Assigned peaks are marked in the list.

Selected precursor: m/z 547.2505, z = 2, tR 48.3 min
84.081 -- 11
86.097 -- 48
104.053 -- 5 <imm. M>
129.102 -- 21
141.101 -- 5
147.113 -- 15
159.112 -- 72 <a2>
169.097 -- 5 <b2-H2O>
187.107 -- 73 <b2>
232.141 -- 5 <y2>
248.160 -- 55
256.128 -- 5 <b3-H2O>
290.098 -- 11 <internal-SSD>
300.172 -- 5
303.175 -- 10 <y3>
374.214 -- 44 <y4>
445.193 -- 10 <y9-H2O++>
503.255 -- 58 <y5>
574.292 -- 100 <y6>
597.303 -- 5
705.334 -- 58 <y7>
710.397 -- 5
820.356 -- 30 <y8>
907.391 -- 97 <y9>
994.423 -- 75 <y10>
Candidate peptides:
- VSSDMAEAAGR (secure)
Modifications: none
Theoretical neutral mass: 1092.4870 Da
Error: -0.5 ppm
Bonds covered: 9 of 10
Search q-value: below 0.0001
Organism: Pseudomonas putida
Measured neutral mass: 1092.486 Da
Order taken from the database: G10-R11

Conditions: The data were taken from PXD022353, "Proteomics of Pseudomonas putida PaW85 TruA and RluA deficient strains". Origin (species): Pseudomonas putida KT2440. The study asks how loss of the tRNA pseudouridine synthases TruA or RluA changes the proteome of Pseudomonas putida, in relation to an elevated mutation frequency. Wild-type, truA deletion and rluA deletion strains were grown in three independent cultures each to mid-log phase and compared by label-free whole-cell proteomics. Experimental condition: strain: PaW85 (KT2440 isogenic); material: whole cells; genotype: wild type; medium: M9 glucose + casamino acids; time: mid-log phase. The enzyme used for digestion was trypsin. The mass spectrometer was LTQ Orbitrap XL.